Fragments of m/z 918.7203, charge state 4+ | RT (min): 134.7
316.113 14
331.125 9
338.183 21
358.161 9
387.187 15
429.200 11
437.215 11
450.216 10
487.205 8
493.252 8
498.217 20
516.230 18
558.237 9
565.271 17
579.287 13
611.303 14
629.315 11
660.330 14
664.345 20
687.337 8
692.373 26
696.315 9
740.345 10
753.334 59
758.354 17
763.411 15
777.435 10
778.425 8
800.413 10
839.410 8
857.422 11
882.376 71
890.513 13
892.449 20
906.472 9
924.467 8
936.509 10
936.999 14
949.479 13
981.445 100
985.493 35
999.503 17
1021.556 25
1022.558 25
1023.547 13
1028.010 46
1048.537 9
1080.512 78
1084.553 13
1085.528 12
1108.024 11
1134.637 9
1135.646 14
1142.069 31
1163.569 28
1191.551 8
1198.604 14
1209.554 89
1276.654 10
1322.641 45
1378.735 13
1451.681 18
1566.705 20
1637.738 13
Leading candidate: HAEQLIAEGVDIIDIGGESSRPGSAALPLDQELDR (very likely)
Theoretical neutral mass: 3670.8438 Da | Precursor error: +2.2 ppm | Share of listed intensity explained: 30% | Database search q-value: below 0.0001 | Species: Cupriavidus metallidurans | Neutral mass: 3670.852 Da | Residues whose order the peaks leave open: H1-L5, G17-E18, S19-G23, S24-L27, P28-D30, Q31-R35
Assignments: 331.125 (int GGES) | 338.183 (b6-NH3++) | 358.161 (int ELD) | 493.252 (y8++) | 579.287 (b5+) | 660.330 (y5+) | 664.345 (y12++) | 692.373 (b6+) | 763.411 (b7+) | 800.413 (b15-H2O++) | 892.449 (b8+) | 906.472 (y17++) | 949.479 (b9+) | 985.493 (y8+) | 999.503 (y19++) | 1028.010 (y20++) | 1048.537 (b10+) | 1084.553 (y21++) | 1142.069 (y22++) | 1163.569 (b11+) | 1198.604 (y23++) | 1276.654 (b12+)
Another precursor seems to contribute: SLADELEVVEGMQFDR [z=2] - 387.187 (b4+) | 437.215 (y3+) | 516.230 (b5+) | 565.271 (y4+) | 629.315 (b6+) | 696.315 (y5+) | 753.334 (y6+) | 758.354 (b7+) | 857.422 (b8+) | 882.376 (y7+) | 981.445 (y8+) | 1080.512 (y9+) | 1209.554 (y10+) | 1322.641 (y11+) | 1451.681 (y12+) | 1566.705 (y13+)

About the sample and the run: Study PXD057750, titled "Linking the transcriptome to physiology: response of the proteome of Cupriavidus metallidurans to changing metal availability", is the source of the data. Species of origin: Cupriavidus metallidurans CH34. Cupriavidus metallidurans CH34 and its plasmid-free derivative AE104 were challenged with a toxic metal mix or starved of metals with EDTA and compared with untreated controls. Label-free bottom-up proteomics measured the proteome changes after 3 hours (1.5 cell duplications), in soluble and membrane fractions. Recorded for this sample: medium: Tris-buffered mineral salt medium with sodium gluconate. The enzyme used for digestion was trypsin. MS2 spectra: HCD, acquired on Orbitrap Exploris 480.